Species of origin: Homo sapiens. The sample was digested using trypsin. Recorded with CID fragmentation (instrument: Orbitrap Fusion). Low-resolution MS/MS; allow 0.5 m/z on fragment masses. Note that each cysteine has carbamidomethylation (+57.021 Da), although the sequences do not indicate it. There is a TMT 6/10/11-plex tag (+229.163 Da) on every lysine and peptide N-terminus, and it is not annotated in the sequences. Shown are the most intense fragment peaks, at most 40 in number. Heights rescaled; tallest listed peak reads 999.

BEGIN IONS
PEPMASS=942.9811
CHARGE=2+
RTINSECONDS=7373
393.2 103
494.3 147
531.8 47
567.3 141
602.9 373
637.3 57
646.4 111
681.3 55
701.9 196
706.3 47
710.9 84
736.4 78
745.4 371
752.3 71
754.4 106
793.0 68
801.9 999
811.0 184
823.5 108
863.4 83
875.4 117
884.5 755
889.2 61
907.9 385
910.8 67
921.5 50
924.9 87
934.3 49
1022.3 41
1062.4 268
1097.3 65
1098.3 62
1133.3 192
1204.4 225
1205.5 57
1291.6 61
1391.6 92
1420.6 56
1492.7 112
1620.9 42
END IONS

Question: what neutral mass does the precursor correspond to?
Result 1883.948 Da; calc: (m/z − 1.00728) × 2.

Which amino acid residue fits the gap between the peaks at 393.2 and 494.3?
Here the gap is 101.1, a match for threonine (T) with its residue mass of 101.0.

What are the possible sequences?
YTPSGQAGAAASESLFV, probability 0.99

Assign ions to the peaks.
b1 (393.2); b2 (494.3); y6 (681.3); y7 (752.3); y8 (823.5); b6 (863.4); y11 (1022.3); b9 (1062.4); b11 (1204.4); b11 M+1 (1205.5); b12 (1291.6); y15 (1391.6); b13 (1420.6); y16 (1492.7); b15 (1620.9)

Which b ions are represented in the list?
b1, b2, b6, b9, b11, b12, b13 and b15.

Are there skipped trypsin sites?
None were missed.